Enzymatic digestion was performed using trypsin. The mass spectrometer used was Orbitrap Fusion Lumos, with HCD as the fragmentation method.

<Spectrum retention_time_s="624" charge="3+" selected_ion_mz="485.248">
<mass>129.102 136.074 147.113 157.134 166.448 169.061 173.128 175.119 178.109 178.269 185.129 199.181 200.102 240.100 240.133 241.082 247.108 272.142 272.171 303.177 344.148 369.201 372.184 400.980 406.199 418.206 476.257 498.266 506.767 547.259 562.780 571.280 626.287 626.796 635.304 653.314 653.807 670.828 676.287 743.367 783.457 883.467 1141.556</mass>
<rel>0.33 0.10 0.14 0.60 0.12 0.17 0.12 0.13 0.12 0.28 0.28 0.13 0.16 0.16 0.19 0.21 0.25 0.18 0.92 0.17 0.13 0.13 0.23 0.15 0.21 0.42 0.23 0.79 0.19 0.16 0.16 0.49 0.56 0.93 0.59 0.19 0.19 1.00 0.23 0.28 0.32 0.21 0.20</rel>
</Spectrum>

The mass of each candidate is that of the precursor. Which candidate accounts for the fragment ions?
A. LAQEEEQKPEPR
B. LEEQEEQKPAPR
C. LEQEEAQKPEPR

Option: A; peptide: LAQEEEQKPEPR. b and y ions matched to peaks: 9 for A, 4 for B and 4 for C.

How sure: 0.99
Marked peaks: y11^2+ (670.828) | y10-NH3^2+ (626.796) | y2 (272.171) | y4 (498.266) | a2 (157.134) | y10^2+ (635.304) | b5 (571.280) | b2 (185.129) | y7 (883.467) | y9 (1141.556) | internal-AQ (200.102) | y6-NH3^2+ (369.201) | y1 (175.119)